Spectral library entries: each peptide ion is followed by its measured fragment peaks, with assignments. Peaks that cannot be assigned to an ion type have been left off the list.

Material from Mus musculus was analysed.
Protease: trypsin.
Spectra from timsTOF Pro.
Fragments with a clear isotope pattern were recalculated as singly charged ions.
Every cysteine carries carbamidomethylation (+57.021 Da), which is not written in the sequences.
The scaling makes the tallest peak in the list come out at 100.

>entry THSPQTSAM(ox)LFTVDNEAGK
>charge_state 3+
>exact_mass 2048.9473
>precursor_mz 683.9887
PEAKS
361.165 8 "b7-H2O^2+"; 396.684 23 "b8-H2O^2+"; 518.255 16 "y5"; 551.255 11 "b5"; 633.284 48 "y6"; 651.289 9 "b12-NH3^2+"; 721.323 17 "b7-H2O"; 732.352 66 "y7";
739.345 7 "b7"; 792.362 24 "b8-H2O"; 810.374 66 "b8"; 833.399 100 "y8"; 879.390 8 "b16-H2O^2+"; 957.415 9 "b9"; 980.468 73 "y9"; 1070.497 14 "b10";
1093.554 14 "y10"; 1318.606 7 "b12"
Certainty: near certain, 99%